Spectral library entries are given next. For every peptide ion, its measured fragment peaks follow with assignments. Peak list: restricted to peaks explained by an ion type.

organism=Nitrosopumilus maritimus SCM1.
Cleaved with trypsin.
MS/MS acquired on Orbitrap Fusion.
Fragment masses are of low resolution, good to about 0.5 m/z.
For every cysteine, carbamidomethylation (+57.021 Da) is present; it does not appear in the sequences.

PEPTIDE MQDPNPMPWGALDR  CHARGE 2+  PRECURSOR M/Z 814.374
175.10 : 69 y1 / 243.12 : 76 b2-NH3 / 260.12 : 188 b2 /
290.18 : 37 y2 / 358.15 : 58 b3-NH3 / 375.17 : 365 b3 /
403.27 : 41 y3 / 407.77 : 74 y7²⁺ / 456.32 : 34 y4-H2O /
472.17 : 40 b4 / 521.82 : 69 y9²⁺ / 531.35 : 81 y5 /
569.30 : 46 b5-NH3 / 586.29 : 69 b5 / 627.34 : 164 y11²⁺ /
666.31 : 31 b6-NH3 / 683.35 : 40 b6 / 684.96 : 50 y12²⁺ /
717.44 : 41 y6 / 945.52 : 93 y8 / 1042.57 : 1000 y9 /
1043.58 : 474 y9 isotope / 1079.51 : 36 b9-H2O / 1156.58 : 114 y10 /
1157.59 : 35 y10 isotope / 1253.67 : 754 y11 / 1254.68 : 361 y11 isotope /
1368.67 : 186 y12 / 1369.71 : 143 y12 isotope
Confidence: high, 99%

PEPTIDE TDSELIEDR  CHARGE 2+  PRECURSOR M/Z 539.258
175.16 : 291 y1 / 189.09 : 367 a2 / 199.14 : 145 b2-H2O /
217.09 : 766 b2 / 272.18 : 147 y2-H2O / 276.21 : 195 a3 /
286.14 : 138 b3-H2O / 290.16 : 274 y2 / 304.10 : 99 b3 /
415.19 : 210 b4-H2O / 419.21 : 379 y3 / 420.24 : 76 y3 isotope /
433.18 : 103 b4 / 518.23 : 93 a5 / 528.27 : 75 b5-H2O /
530.28 : 146 prec-H2O²⁺ / 532.31 : 794 y4 / 533.24 : 257 y4 isotope /
645.43 : 842 y5 / 646.40 : 313 y5 isotope / 774.42 : 363 y6 /
775.43 : 168 y6 isotope / 861.46 : 1000 y7 / 862.48 : 503 y7 isotope /
976.44 : 209 y8 / 977.51 : 99 y8 isotope
Confidence: high, 99%

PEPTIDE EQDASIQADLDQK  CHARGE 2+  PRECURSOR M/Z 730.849
147.15 : 338 y1 / 240.16 : 364 b2-H2O / 258.13 : 250 b2 /
275.15 : 287 y2 / 355.16 : 849 b3-H2O / 373.13 : 212 b3 /
426.17 : 325 b4-H2O / 503.31 : 295 y4 / 513.21 : 274 b5-H2O /
618.35 : 223 y5 / 689.41 : 417 y6 / 721.39 : 1000 prec-H2O²⁺ /
817.48 : 599 y7 / 930.58 : 568 y8 / 931.54 : 279 y8 isotope /
1017.59 : 667 y9 / 1018.61 : 244 y9 isotope / 1203.58 : 343 y11 /
1204.65 : 253 y11 isotope
Confidence: high, 99%